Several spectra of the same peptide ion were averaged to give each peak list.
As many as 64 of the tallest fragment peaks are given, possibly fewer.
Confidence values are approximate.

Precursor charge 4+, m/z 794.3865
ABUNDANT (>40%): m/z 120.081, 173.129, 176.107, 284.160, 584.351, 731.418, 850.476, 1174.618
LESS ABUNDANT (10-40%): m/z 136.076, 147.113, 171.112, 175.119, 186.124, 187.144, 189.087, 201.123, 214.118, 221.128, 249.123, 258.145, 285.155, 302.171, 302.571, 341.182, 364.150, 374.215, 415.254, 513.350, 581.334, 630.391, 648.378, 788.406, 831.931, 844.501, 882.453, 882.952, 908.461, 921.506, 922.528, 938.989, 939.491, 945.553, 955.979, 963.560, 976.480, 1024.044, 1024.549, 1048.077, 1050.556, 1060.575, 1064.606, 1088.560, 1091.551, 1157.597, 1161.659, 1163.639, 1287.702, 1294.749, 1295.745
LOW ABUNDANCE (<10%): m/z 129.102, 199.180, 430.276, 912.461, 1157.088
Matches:
- LSGDVNLMC[Carbamidomethyl]KLHHGTC[Carbamidomethyl]SHPEEAASLALAR (confidence 60%)
- something unlisted (confidence 40%)
Peak identities: 175.119 is y1; 430.276 is y4; 630.391 is y6; 201.123 is b2; 258.145 is b3; 173.129 is a2

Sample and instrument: Organism of origin: Escherichia coli. Fragmentation | HCD.